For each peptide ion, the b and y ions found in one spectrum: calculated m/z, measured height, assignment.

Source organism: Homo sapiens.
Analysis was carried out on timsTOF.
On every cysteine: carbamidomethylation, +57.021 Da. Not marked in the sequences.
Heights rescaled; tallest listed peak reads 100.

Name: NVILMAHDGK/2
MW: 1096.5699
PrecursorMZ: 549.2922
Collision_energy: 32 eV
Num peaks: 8
319.161 66 y_3
440.287 75 b_4
456.220 38 y_4
527.257 100 y_5
658.298 59 y_6
771.382 77 y_7
884.466 75 y_8
894.450 46 b_8

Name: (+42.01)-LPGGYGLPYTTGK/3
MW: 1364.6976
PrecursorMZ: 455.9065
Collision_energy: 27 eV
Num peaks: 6
333.676 91 y_6++
390.219 80 y_7++
587.282 57 b_6
666.346 64 y_6
700.366 100 b_7
779.430 62 y_7

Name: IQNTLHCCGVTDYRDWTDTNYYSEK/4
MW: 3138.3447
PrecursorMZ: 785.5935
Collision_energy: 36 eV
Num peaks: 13
242.150 58 b_2
276.155 35 y_2
542.737 87 b_9++
689.314 56 y_5
803.357 34 y_6
870.879 47 y_13++
904.405 41 y_7
928.392 17 y_14++
978.916 26 y_15++
1010.444 100 b_16++
1136.976 21 y_18++
1216.992 50 y_19++
1342.063 15 y_21++

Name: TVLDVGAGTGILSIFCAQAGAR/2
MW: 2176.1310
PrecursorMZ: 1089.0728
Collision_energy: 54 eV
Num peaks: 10
374.215 60 y_4
502.273 71 y_5
573.310 46 y_6
656.361 35 b_7
733.341 66 y_7
880.409 30 y_8
984.536 85 b_11
993.493 57 y_9
1080.526 37 y_10
1521.784 100 y_15

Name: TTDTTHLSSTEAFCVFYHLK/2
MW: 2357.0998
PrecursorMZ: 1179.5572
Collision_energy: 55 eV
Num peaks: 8
560.319 68 y_4
657.284 45 b_6
770.368 58 b_7
857.400 80 b_8
944.432 14 b_9
966.487 46 y_7
1045.480 80 b_10
1501.714 100 y_12

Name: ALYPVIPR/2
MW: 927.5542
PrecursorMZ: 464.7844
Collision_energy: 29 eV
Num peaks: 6
272.172 31 y_2
348.192 25 b_3
385.256 46 y_3
484.324 41 y_4
581.377 100 y_5
744.440 34 y_6

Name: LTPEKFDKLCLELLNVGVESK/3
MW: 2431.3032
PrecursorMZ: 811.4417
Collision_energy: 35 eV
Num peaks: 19
423.240 93 y_8++
519.277 64 y_5
569.329 44 b_5
616.821 63 b_10++
716.398 56 b_6
732.389 59 y_7
794.426 49 b_13++
831.425 52 b_7
845.473 47 y_8
932.498 70 y_16++
958.557 31 y_9
959.520 34 b_8
986.035 100 b_17++
996.545 88 y_17++
1061.067 72 y_18++
1087.599 62 y_10
1109.593 83 y_19++
1143.606 74 b_20++
1200.683 61 y_11

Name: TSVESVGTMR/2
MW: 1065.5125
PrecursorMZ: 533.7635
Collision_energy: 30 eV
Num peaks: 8
407.207 66 y_3
464.229 96 y_4
563.297 48 y_5
650.329 65 y_6
761.368 10 b_8
779.372 100 y_7
878.440 33 y_8
965.472 45 y_9

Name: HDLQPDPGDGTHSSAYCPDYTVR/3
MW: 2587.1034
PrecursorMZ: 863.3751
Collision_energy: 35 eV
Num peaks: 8
722.808 75 b_14++
750.378 53 y_6
860.390 57 b_8
910.409 43 y_7
1047.945 82 y_19++
1073.472 100 y_8
1133.486 43 b_11
1144.509 9 y_9

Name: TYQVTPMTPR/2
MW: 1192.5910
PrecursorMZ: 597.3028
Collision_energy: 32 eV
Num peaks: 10
265.118 33 b_2
373.219 74 y_3
393.177 54 b_3
504.260 38 y_4
593.293 26 b_5
601.313 100 y_5
702.360 38 y_6
801.429 68 y_7
922.434 9 b_8
929.487 15 y_8

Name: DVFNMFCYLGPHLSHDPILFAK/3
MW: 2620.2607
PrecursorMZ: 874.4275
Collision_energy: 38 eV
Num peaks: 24
215.103 77 b_2
362.171 79 b_3
365.218 58 y_3
476.214 94 b_4
478.302 38 y_4
514.282 40 y_9++
591.386 46 y_5
607.254 64 b_5
687.880 50 y_12++
688.439 12 y_6
716.391 100 y_13++
754.323 12 b_6
772.933 60 y_14++
803.466 21 y_7
854.464 87 y_15++
914.354 77 b_7
934.480 88 y_16++
940.525 43 y_8
1008.014 48 y_17++
1027.557 62 y_9
1073.534 75 y_18++
1130.556 38 y_19++
1204.090 84 y_20++
1431.774 50 y_13

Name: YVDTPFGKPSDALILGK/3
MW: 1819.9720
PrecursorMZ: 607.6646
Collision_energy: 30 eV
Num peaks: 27
263.139 18 b_2
317.218 43 y_3
378.166 29 b_3
430.302 13 y_4
457.271 19 y_9++
479.214 29 b_4
521.319 14 y_10++
543.386 14 y_5
549.830 24 y_11++
576.266 12 b_5
614.424 16 y_6
623.364 20 y_12++
671.890 59 y_13++
696.346 16 b_13++
722.414 39 y_14++
723.335 11 b_6
729.451 16 y_7
779.927 70 y_15++
780.356 3 b_7
816.483 20 y_8
829.462 24 y_16++
908.451 3 b_8
913.535 100 y_9
1041.630 12 y_10
1098.652 6 y_11
1245.720 3 y_12
1278.600 19 b_12

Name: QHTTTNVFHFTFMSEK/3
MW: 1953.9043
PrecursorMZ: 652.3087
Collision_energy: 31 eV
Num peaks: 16
513.739 71 y_8++
587.273 100 y_9++
607.291 51 b_10++
641.296 48 y_5
683.311 47 b_6
693.829 79 y_11++
742.344 62 y_6
744.353 9 y_12++
782.379 23 b_7
794.877 47 y_13++
845.401 51 y_14++
889.412 52 y_7
904.907 75 b_15++
929.448 65 b_8
1026.471 39 y_8
1173.540 39 y_9

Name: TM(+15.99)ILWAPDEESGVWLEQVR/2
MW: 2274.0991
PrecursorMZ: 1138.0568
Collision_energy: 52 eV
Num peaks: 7
362.174 54 b_3
402.246 38 y_3
475.258 76 b_4
531.289 50 y_4
644.373 31 y_5
661.338 100 b_5
732.375 36 b_6